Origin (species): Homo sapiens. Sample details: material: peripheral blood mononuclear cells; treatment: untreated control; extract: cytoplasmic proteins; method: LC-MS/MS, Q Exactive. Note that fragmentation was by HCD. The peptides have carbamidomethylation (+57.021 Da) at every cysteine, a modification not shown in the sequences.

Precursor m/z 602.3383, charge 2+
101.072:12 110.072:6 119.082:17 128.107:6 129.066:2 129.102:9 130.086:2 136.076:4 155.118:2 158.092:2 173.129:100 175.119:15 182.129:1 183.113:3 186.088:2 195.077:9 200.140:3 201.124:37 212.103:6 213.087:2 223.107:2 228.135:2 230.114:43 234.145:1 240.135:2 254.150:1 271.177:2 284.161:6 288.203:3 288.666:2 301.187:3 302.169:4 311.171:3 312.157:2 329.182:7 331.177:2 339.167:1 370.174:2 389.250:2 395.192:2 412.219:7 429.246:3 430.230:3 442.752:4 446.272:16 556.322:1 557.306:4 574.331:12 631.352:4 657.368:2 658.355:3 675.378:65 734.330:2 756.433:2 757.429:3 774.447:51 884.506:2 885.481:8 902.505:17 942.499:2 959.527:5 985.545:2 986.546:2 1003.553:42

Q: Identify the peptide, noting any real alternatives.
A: TVTQVTQGTIR
Confidence: 0.99
Close rivals: nothing close

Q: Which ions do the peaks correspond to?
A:
ion	m/z
a2	173.129
y6	675.378
y7	774.447
TQ internal	230.114
y9	1003.553
b2	201.124
y8	902.505
y4	446.272
y1	175.119
y5	574.331
Q immonium	101.072
y8-NH3	885.481
VTQ internal	329.182
b4-H2O	412.219
b3-H2O	284.161
TQ-H2O internal	212.103
b3	302.169
y5-NH3	557.306
y8-H2O++	442.752
VTQ-H2O internal	311.171
b4	430.230
b2-H2O	183.113
y2	288.203
y6-NH3	658.355
y4-NH3	429.246
QV-CO internal	200.140
y9-H2O isotope	986.546
y9-H2O	985.545
y7-H2O	756.433
y3	389.250
y6-H2O	657.368
y1-NH3	158.092
QG internal	186.088
QV internal	228.135
y2-NH3	271.177
y5-H2O	556.322

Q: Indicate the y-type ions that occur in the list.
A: y1, y2, y3, y4, y5, y6, y7, y8 and y9.

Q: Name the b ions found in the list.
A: b2, b3 and b4.

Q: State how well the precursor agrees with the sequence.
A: The m/z calculates to 602.3382, so the error is +0.1 ppm.